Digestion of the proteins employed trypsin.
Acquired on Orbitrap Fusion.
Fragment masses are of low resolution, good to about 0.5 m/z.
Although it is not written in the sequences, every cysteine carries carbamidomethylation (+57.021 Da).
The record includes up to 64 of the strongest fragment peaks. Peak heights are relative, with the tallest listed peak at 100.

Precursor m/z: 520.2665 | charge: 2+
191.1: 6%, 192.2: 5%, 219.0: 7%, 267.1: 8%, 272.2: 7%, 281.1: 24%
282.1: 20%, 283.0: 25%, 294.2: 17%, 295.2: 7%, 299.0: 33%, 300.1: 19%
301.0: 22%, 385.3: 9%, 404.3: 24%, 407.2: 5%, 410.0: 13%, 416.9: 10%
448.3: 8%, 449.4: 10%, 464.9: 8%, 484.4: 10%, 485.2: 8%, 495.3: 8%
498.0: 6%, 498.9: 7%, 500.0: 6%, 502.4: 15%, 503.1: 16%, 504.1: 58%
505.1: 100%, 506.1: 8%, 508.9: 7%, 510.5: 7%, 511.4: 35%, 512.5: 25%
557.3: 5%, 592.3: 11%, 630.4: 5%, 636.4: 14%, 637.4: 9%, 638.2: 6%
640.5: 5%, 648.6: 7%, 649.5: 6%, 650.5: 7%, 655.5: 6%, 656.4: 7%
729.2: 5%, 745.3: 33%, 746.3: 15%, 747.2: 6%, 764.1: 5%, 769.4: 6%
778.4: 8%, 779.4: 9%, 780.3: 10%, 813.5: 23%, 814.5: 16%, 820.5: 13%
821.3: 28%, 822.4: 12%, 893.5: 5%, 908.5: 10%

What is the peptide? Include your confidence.
MYDLLTQR, probability 0.90

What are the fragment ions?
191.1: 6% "?", 192.2: 5% "?", 219.0: 7% "?", 267.1: 8% "a2", 272.2: 7% "?", 281.1: 24% "?"
282.1: 20% "?", 283.0: 25% "?", 294.2: 17% "?", 295.2: 7% "?", 299.0: 33% "?", 300.1: 19% "?"
301.0: 22% "?", 385.3: 9% "?", 404.3: 24% "y3", 407.2: 5% "?", 410.0: 13% "b3", 416.9: 10% "?"
448.3: 8% "?", 449.4: 10% "?", 464.9: 8% "?", 484.4: 10% "?", 485.2: 8% "?", 495.3: 8% "?"
498.0: 6% "?", 498.9: 7% "?", 500.0: 6% "?", 502.4: 15% "?", 503.1: 16% "?", 504.1: 58% "?"
505.1: 100% "b4-H2O", 506.1: 8% "b4-H2O M+1", 508.9: 7% "?", 510.5: 7% "?", 511.4: 35% "precursor-H2O²⁺", 512.5: 25% "?"
557.3: 5% "?", 592.3: 11% "?", 630.4: 5% "y5", 636.4: 14% "b5", 637.4: 9% "?", 638.2: 6% "?"
640.5: 5% "?", 648.6: 7% "?", 649.5: 6% "?", 650.5: 7% "?", 655.5: 6% "?", 656.4: 7% "?"
729.2: 5% "?", 745.3: 33% "y6", 746.3: 15% "y6 M+1", 747.2: 6% "?", 764.1: 5% "?", 769.4: 6% "?"
778.4: 8% "?", 779.4: 9% "?", 780.3: 10% "?", 813.5: 23% "?", 814.5: 16% "?", 820.5: 13% "?"
821.3: 28% "?", 822.4: 12% "?", 893.5: 5% "?", 908.5: 10% "y7"

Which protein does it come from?
Peptidase C14 caspase domain-containing protein (KP509_03G019800, A0A8T2V0Q3), residues 29 to 36 (other genes whose proteins hold it: 2).

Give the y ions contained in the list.
y3, y5, y6 and y7.

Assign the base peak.
Peak m/z 505.1 -> b4-H2O: the first 4 residues (MYDL), charge 1+ after loss of water.